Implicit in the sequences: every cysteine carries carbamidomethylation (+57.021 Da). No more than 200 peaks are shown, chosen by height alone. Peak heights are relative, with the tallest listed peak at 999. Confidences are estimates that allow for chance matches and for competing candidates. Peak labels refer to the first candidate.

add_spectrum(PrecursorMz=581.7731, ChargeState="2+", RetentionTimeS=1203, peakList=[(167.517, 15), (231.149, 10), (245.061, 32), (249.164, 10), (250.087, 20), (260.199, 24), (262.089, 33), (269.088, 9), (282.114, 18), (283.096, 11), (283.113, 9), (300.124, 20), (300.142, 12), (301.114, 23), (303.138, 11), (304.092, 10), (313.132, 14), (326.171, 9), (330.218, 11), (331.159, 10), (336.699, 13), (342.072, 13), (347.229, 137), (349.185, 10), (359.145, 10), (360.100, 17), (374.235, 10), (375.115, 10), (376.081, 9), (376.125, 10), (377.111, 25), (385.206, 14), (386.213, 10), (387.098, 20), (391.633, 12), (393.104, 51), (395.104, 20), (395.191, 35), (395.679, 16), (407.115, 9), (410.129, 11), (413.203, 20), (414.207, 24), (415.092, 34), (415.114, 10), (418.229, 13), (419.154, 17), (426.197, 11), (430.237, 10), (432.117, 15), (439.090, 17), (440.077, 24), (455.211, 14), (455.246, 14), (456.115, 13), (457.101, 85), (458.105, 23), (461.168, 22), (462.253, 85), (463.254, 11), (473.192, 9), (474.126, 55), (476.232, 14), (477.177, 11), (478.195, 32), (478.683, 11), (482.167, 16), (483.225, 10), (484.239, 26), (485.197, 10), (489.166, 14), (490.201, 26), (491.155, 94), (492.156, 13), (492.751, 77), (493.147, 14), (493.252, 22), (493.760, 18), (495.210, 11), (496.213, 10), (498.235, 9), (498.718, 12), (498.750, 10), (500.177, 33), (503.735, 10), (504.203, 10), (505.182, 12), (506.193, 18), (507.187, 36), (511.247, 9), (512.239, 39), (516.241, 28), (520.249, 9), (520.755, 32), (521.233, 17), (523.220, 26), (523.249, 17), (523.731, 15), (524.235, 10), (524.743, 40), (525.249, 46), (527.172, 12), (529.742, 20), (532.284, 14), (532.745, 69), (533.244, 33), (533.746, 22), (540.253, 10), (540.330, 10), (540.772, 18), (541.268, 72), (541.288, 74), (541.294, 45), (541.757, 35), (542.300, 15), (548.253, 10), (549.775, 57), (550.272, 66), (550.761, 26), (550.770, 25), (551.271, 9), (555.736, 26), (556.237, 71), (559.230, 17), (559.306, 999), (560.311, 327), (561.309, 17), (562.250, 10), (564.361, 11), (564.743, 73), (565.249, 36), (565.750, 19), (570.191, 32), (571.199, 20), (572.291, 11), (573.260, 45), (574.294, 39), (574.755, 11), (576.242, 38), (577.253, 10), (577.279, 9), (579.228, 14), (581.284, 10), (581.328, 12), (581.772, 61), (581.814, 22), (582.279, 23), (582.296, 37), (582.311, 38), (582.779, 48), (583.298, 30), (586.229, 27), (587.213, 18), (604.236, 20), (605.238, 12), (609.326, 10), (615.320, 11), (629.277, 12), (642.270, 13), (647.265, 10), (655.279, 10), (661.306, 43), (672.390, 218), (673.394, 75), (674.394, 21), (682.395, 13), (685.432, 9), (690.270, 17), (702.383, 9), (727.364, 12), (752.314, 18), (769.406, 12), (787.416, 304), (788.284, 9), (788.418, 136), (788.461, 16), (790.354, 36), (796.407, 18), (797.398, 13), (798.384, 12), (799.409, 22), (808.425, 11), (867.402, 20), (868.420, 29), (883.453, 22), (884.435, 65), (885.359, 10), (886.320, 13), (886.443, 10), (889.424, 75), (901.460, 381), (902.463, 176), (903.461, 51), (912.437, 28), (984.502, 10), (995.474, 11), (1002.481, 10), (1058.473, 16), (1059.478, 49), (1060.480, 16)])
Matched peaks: y_2 = 260.199 | y_3 = 347.229 | y_4 = 462.253 | y_5 = 559.306 | y_6 = 672.390 | y_6^2+ = 336.699 | y_7 = 787.416 | y_8 = 901.460 | y_9^2+ = 524.743 | b_2 = 262.089 | b_3 = 376.125 | b_4 = 491.155 | b_5 = 604.236 | y_5-H2O = 541.294 | y_7-H2O = 769.406 | y_7-H2O^2+ = 385.206 | y_8-H2O = 883.453 | y_8-NH3 = 884.435 | y_9-CH4SO = 984.502 | y_9-CH4SO^2+ = 492.751 | y_9-NH3^2+ = 516.241 | b_2-NH3 = 245.061 | b_4-NH3 = 474.126 | b_5-H2O = 586.229 | b_5-NH3 = 587.213 | b_7-CH4SO = 752.314 | b_8-NH3 = 886.320 | a_5 = 576.242 | precursor-CH4SO^2+ = 549.775 | precursor-NH3^2+ = 573.260 | precursor^2+ = 581.772 | internal DLP = 326.171 | internal M(+15.99)ND = 377.111 | internal LPDS = 413.203 | y_4 M+1 = 463.254 | b_4 M+1 = 492.156 | y_9-CH4SO^2+ M+1 = 493.252 | y_9^2+ M+1 = 525.249 | y_5-H2O M+1 = 542.300 | precursor-CH4SO^2+ M+1 = 550.272 | precursor-CH4SO^2+ M+2 = 550.770 | precursor-CH4SO^2+ M+3 = 551.271 | y_5 M+1 = 560.311 | precursor^2+ M+1 = 582.279 | b_5 M+1 = 605.238 | y_6 M+1 = 673.394 | y_6 M+2 = 674.394 | y_7 M+1 = 788.418 | y_8 M+1 = 902.463 | y_8 M+2 = 903.461
Call: NM(+15.99)NDLPDSIK
Certainty: 0.75
Not ruled out: NM(+15.99)NDLPDSLK (prob. 0.25)
Leucine and isoleucine cannot be told apart here.
Measured neutral mass: 1161.532 Da

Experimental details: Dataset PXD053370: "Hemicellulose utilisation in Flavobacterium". Organism of origin: Flavobacterium sp. F52. Recorded for this sample: material: whole cells; medium: minimal A medium with glucose. Protease: trypsin. The spectra were recorded on Orbitrap Fusion.